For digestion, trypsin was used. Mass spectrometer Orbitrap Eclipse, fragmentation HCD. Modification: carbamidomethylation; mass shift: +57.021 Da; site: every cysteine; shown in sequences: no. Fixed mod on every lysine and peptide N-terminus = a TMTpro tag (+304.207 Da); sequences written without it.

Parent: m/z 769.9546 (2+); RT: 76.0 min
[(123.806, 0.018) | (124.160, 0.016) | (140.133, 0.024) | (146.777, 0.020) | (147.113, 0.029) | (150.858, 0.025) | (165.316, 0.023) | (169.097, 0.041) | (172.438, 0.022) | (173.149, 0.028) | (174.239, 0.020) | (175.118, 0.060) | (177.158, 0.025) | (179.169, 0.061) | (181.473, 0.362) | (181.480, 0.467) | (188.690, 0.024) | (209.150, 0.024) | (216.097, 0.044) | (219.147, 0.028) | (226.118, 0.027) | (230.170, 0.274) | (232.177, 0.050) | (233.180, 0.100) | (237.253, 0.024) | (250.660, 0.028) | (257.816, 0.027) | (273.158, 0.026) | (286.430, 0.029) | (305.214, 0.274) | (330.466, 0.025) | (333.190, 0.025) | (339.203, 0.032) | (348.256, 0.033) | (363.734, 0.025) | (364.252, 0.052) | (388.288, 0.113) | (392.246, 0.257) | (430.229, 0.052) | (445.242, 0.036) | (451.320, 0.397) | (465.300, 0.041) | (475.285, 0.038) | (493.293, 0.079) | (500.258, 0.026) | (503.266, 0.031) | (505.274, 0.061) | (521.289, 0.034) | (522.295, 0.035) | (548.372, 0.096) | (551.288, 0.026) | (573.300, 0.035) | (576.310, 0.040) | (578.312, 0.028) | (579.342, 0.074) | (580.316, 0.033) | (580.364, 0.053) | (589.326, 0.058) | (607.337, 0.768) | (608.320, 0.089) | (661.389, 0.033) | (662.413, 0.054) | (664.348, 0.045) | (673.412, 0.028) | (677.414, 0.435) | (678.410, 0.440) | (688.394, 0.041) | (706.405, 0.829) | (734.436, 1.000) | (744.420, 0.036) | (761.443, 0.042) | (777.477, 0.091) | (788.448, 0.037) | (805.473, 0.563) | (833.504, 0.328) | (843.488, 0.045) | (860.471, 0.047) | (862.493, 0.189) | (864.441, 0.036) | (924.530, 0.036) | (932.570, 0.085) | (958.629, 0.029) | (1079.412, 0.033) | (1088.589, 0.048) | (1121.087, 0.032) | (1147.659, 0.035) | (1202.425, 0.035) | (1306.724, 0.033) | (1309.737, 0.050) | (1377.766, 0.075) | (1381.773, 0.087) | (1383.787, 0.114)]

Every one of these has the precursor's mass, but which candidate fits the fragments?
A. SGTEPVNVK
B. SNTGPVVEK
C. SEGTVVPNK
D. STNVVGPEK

Answer: D

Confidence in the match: 99%
Identified fragments:
- 451.320: y1+ +K
- 580.364: y2+ +E
- 677.414: y3+ +P
- 734.436: y4+ +G
- 833.504: y5+ +V
- 932.570: y6+ +V
- 1147.659: y8+ +TN
- 392.246: b1+ +S
- 493.293: b2+ +T
- 607.337: b3+ +N
- 706.405: b4+ +V
- 805.473: b5+ +V
- 862.493: b6+ +G
- 1088.589: b8+ +PE
- 475.285: b2-H2O+
- 589.326: b3-H2O+
- 688.394: b4-H2O+
- 788.448: b5-NH3+
- 364.252: a1+
- 465.300: a2+
- 579.342: a3+
- 678.410: a4+
- 777.477: a5+
- 761.443: parent-NH3++
- 216.097: int. TN
- 305.214: tag ion